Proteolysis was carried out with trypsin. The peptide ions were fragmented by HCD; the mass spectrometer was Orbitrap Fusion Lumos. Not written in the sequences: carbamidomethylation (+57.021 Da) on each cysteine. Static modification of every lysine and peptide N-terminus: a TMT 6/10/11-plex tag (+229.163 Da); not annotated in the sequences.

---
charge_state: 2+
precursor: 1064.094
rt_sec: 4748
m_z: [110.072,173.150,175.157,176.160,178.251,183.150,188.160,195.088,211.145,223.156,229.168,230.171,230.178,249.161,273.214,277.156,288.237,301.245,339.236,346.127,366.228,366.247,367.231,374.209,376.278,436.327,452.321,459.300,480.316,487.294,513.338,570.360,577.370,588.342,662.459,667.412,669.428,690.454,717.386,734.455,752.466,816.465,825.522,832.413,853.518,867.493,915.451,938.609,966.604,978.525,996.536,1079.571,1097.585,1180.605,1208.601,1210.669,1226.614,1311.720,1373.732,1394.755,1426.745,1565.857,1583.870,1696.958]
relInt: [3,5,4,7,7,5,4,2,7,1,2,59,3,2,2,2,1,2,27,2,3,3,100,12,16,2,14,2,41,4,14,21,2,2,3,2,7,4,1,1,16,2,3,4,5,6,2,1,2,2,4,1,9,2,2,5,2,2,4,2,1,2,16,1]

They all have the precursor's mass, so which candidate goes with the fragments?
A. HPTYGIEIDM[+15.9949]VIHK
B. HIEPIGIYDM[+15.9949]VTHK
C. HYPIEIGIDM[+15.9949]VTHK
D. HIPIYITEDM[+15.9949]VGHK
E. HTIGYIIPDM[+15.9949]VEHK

D = HIPIYITEDM[+15.9949]VGHK.

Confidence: confident
Ion assignments: b(1) (367.231), intact tag (230.171), b(2) (480.316), a(1) (339.236), y(3) (570.360), y(12)-CH4SO (1583.870), y(5)-CH4SO (752.466), y(1) (376.278), a(2) (452.321), y(2) (513.338), int. PIY (374.209), y(8)-CH4SO (1097.585), int. IP (211.145), y(4) (669.428), y(6)-CH4SO (867.493), b(5) (853.518), int. IP-CO (183.150), y(9)-CH4SO (1210.669), b(4) (690.454), int. IPIY (487.294), y(7)-CH4SO (996.536), y(10)-CH4SO (1373.732), imm H (110.072), a(5) (825.522), a(4) (662.459), b(9) (1311.720), b(6) (966.604), b(3) (577.370), int. PIYIT (588.342), b(10)-CH4SO (1394.755), int. IY-CO (249.161), y(5) (816.465), int. TED (346.127), int. IY (277.156), int. GH (195.088), y(13)-CH4SO (1696.958), a(6) (938.609), int. PIYITE (717.386)